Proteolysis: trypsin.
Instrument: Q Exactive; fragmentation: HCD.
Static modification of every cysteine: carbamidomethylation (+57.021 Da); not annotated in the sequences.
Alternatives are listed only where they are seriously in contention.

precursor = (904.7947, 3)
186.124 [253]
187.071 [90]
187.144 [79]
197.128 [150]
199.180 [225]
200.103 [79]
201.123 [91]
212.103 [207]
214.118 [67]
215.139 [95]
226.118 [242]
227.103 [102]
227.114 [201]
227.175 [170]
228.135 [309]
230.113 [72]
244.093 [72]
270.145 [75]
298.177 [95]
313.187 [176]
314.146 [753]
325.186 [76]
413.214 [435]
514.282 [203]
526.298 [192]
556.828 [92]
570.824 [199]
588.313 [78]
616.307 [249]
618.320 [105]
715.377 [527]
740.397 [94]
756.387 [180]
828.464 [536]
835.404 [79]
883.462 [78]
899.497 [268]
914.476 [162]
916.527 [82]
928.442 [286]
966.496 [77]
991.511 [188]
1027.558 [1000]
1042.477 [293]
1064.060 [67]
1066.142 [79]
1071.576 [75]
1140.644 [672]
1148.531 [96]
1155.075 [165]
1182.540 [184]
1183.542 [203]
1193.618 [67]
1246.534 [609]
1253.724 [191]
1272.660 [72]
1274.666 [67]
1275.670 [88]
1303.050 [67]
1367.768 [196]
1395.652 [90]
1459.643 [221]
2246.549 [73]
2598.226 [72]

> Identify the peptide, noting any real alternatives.
ITTYHVIAQIINVGM(ox)NGDETLVSAH (confident)

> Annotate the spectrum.
  1027.56 b(9)
  314.15 y(3)
  1140.64 b(10)
  1246.53 y(12)
  828.46 b(7)
  715.38 b(6)
  413.21 y(4)
  228.14 internal-IN
  1042.48 y(10)
  928.44 y(9)
  899.50 b(8)
  186.12 internal-NV-28
  616.31 b(5)
  199.18 internal-II-28
  1459.64 y(14)
  514.28 b(9)^2
  1183.54 y(12)-64 iso1
  227.11 y(2)
  570.82 b(10)^2
  1367.77 b(12)
  526.30 y(5)
  1253.72 b(11)
  1182.54 y(12)-64
  756.39 y(7)
  313.19 internal-IAQ
  227.18 internal-II
  197.13 b(2)-18
  215.14 b(2)
  298.18 b(3)-18
  1395.65 y(14)-64
  200.10 internal-AQ
  187.14 a(2)
  883.46 p-64^3
  588.31 a(5)
  214.12 internal-NV